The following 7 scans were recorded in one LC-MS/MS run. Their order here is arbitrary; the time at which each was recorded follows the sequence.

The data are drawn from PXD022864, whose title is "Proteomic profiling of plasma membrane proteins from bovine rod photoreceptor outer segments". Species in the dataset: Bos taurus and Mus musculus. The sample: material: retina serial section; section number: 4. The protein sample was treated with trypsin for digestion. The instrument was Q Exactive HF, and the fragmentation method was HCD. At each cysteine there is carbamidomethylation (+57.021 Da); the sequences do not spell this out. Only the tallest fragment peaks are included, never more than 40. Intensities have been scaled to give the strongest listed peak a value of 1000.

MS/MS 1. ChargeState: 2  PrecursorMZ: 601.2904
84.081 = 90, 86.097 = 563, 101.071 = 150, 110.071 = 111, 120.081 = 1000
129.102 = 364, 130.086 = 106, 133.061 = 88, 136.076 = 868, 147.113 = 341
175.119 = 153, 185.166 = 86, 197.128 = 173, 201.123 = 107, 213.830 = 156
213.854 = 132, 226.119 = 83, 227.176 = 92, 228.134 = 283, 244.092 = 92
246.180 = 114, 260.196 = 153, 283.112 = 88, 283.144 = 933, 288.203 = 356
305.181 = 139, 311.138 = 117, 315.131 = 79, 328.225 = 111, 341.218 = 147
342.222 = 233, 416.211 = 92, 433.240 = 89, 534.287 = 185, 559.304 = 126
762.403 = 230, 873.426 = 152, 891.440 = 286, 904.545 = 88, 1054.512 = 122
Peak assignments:
* 120.08 = F immonium
* 283.14 = a2+
* 136.08 = Y immonium
* 86.10 = L/I immonium
* 129.10 = y1-H2O+
* 147.11 = y1+
* 891.44 = y8+
* 762.40 = y7+
* 534.29 = y5+
* 873.43 = y8-H2O+
* 101.07 = Q immonium
* 305.18 = y3+
* 1054.51 = y9+
* 311.14 = b2+
* 130.09 = y1-NH3+
* 416.21 = y4-NH3+
* 84.08 = K-NH3 immonium
* 433.24 = y4+
Candidates:
  FYEDITQGTK, 0.99
RT: 44.5 min

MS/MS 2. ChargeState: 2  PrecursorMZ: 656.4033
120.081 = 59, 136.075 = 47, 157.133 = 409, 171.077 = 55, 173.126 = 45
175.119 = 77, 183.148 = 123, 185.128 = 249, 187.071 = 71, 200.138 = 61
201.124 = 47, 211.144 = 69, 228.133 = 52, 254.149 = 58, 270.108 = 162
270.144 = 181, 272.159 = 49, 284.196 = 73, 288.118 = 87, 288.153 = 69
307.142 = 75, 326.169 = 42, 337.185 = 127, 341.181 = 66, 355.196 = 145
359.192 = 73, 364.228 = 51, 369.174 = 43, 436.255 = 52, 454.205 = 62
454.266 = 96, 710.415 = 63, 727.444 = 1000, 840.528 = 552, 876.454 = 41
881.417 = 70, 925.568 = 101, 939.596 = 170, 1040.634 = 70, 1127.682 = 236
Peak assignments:
* 727.44 = y6+
* 840.53 = y7+
* 157.13 = a2+
* 185.13 = b2+
* 1127.68 = y10+
* 270.14 = STV-H2O internal
* 939.60 = y8+
* 355.20 = b4-H2O+
* 183.15 = LP-CO internal
* 454.27 = b5-H2O+
* 175.12 = y1+
* 1040.63 = y9+
* 211.14 = LP internal
* 288.15 = STV internal
* 710.42 = y6-NH3+
* 254.15 = b3-H2O+
* 364.23 = y6++
* 272.16 = b3+
* 201.12 = IS internal
* 173.13 = IS-CO internal
Candidates:
  AISTVLPLTQLR, 0.99
RT: 81.2 min

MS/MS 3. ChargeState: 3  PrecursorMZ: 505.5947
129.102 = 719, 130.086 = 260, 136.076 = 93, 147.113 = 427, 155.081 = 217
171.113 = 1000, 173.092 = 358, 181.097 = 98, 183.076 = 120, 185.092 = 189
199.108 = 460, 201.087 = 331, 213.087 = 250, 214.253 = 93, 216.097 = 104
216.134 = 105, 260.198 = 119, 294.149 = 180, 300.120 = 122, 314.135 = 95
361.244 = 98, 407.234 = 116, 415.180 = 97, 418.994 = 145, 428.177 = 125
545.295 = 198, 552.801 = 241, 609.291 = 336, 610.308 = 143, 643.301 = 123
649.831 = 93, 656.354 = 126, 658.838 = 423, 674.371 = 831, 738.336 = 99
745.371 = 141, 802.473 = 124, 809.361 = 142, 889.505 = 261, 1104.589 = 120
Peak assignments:
* 171.11 = a2+
* 674.37 = y6+
* 129.10 = y1-H2O+
* 199.11 = b2+
* 147.11 = y1+
* 658.84 = y12++
* 889.51 = y8+
* 130.09 = y1-NH3+
* 213.09 = PD internal
* 552.80 = y10++
* 185.09 = PS internal
* 610.31 = y11++
* 428.18 = PDSQ internal
* 802.47 = y7+
* 643.30 = PDSQSK internal
* 300.12 = PDS internal
* 1104.59 = y10+
* 260.20 = y2+
* 216.13 = SK internal
* 216.10 = SQ internal
* 181.10 = b2-H2O+
* 361.24 = y3+
* 415.18 = PSET internal
* 314.14 = TPD internal
* 649.83 = y12-H2O++
Candidates:
  PTPDSQSKPSETLK, 0.99
RT: 25.9 min

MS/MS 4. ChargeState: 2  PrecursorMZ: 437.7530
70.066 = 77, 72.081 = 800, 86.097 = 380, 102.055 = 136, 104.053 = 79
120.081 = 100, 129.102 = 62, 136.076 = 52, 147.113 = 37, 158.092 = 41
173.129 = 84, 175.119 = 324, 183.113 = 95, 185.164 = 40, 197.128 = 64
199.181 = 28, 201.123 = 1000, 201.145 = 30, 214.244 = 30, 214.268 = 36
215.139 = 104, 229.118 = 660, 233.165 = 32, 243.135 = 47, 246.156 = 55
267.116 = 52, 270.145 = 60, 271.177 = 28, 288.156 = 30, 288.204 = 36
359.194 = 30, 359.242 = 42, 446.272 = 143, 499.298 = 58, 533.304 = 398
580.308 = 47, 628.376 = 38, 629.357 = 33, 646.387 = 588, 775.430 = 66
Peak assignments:
* 201.12 = a2+
* 72.08 = V immonium
* 229.12 = b2+
* 646.39 = y6+
* 533.30 = y5+
* 86.10 = L/I immonium
* 175.12 = y1+
* 446.27 = y4+
* 102.06 = E immonium
* 215.14 = EL-CO internal
* 775.43 = y7+
* 270.15 = LSS-H2O internal
* 246.16 = y2+
* 243.14 = EL internal
* 359.24 = y3+
* 158.09 = y1-NH3+
* 628.38 = y6-H2O+
* 359.19 = SSLA internal
* 288.16 = LSS internal
Candidates:
  VELSSLAR, 0.99
RT: 47.1 min

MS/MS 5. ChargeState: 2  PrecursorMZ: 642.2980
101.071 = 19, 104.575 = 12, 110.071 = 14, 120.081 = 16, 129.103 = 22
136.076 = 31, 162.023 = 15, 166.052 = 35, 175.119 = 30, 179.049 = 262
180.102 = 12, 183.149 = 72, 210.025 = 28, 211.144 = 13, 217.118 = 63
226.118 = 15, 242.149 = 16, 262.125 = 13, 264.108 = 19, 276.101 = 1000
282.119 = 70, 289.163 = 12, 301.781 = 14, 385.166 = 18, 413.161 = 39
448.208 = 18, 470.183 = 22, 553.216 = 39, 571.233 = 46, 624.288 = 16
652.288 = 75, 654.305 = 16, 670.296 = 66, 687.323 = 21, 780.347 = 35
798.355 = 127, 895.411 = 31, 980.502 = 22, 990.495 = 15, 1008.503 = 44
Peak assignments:
* 276.10 = y2+
* 179.05 = y1+
* 798.36 = b8+
* 652.29 = b7-H2O+
* 183.15 = PI-CO internal
* 282.12 = b3+
* 670.30 = b7+
* 571.23 = b6+
* 1008.50 = b10+
* 413.16 = b4+
* 553.22 = b6-H2O+
* 780.35 = b8-H2O+
* 895.41 = b9+
* 470.18 = b5+
* 980.50 = a10+
* 101.07 = Q immonium
* 264.11 = b3-H2O+
* 385.17 = a4+
* 448.21 = b9++
* 226.12 = QP internal
* 110.07 = H immonium
* 211.14 = PI internal
Candidates:
  GSHMGTVQPIPC, 0.99
RT: 46.2 min

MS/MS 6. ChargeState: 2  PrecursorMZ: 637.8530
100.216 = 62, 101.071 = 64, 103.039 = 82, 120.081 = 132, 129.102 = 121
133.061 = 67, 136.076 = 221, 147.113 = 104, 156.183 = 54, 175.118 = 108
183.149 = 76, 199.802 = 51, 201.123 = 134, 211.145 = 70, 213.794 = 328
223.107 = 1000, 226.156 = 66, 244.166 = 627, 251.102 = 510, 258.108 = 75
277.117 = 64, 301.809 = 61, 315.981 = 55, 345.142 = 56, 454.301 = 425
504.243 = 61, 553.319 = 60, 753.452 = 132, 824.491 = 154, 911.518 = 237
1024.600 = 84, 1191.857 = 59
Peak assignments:
* 223.11 = a2+
* 244.17 = y2+
* 251.10 = b2+
* 454.30 = y4+
* 911.52 = y9+
* 136.08 = Y immonium
* 824.49 = y8+
* 201.12 = LS internal
* 753.45 = y7+
* 129.10 = y1-H2O+
* 147.11 = y1+
* 1024.60 = y10+
* 183.15 = IP-CO internal
* 258.11 = AGE internal
* 211.15 = IP internal
* 226.16 = y2-H2O+
* 504.24 = b5-H2O+
* 345.14 = SAGE internal
Candidates:
  SYLSAGEIPLPK, 0.99
RT: 71.2 min

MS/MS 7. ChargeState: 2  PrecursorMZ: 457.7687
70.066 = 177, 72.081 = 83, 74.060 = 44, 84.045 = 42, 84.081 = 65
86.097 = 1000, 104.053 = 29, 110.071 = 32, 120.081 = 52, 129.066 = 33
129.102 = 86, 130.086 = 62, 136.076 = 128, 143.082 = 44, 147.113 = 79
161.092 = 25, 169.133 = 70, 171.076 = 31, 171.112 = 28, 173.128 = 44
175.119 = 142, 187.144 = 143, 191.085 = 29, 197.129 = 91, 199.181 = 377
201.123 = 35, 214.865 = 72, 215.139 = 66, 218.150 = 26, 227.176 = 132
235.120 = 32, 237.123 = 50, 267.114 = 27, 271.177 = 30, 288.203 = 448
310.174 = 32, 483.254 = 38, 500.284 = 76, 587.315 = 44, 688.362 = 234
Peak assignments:
* 86.10 = L/I immonium
* 288.20 = y2+
* 199.18 = a2+
* 688.36 = y6+
* 70.07 = P immonium
* 187.14 = LT-CO internal
* 175.12 = y1+
* 227.18 = b2+
* 197.13 = LT-H2O internal
* 500.28 = y4+
* 215.14 = LT internal
* 587.32 = y5+
* 74.06 = T immonium
* 483.25 = y4-NH3+
* 271.18 = y2-NH3+
Candidates:
  ILTSPDLR, 0.99
RT: 47.3 min